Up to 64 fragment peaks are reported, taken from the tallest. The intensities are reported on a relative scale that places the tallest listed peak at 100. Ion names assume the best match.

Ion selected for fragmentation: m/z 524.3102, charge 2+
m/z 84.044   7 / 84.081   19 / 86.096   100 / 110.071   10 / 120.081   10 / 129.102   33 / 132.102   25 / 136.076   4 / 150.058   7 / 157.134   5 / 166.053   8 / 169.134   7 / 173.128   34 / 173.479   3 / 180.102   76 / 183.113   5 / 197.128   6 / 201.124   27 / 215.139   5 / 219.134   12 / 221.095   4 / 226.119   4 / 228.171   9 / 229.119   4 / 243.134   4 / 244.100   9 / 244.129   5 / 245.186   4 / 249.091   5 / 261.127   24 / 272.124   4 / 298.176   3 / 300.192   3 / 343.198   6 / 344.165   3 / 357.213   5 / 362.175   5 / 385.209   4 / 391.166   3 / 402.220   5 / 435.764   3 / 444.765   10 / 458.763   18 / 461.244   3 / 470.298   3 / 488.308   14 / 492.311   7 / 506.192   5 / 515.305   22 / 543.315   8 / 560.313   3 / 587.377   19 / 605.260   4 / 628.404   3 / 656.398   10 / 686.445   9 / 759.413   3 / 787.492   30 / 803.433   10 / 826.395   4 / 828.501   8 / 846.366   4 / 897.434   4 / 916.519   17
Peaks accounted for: 132.102 -> y1, 245.186 -> y2, 488.308 -> y4, 587.377 -> y5, 686.445 -> y6, 787.492 -> y7, 261.127 -> b2, 362.175 -> b3, 461.244 -> b4, 560.313 -> b5, 803.433 -> b7, 402.220 -> b7 2+, 916.519 -> b8, 458.763 -> b8 2+, 470.298 -> y4-H2O, 197.128 -> b2-CH4SO, 298.176 -> b3-CH4SO, 344.165 -> b3-H2O, 492.311 -> parent-CH4SO 2+, 515.305 -> parent-H2O 2+, 173.128 -> internal-TV-CO, 183.113 -> internal-TV-H2O, 201.124 -> internal-TV, 221.095 -> internal-M[Oxidation]T-CO, 228.171 -> internal-VK, 229.119 -> internal-DL, 244.129 -> internal-KD, 249.091 -> internal-M[Oxidation]T, 300.192 -> internal-TVV, 343.198 -> internal-VKD, 357.213 -> internal-KDL, 84.081 -> imm K-NH3, 86.096 -> imm L/I
Leading candidate: LM[Oxidation]TVVKDLL 0.99
Modified residues: oxidation on M2 | Molecular formula: C47H86N10O14S | Calculated monoisotopic mass: 1046.6046 Da | Error: +1.2 ppm | Explained intensity: 62% | Cleavages seen: 6 of 8 | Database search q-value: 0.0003 | Residues whose order the peaks leave open: L1-M2, K6-D7

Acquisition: Sampled organism(s): Homo sapiens. A protease was not used on the sample before the peptides were measured. MS/MS on Orbitrap Fusion, fragmentation by HCD.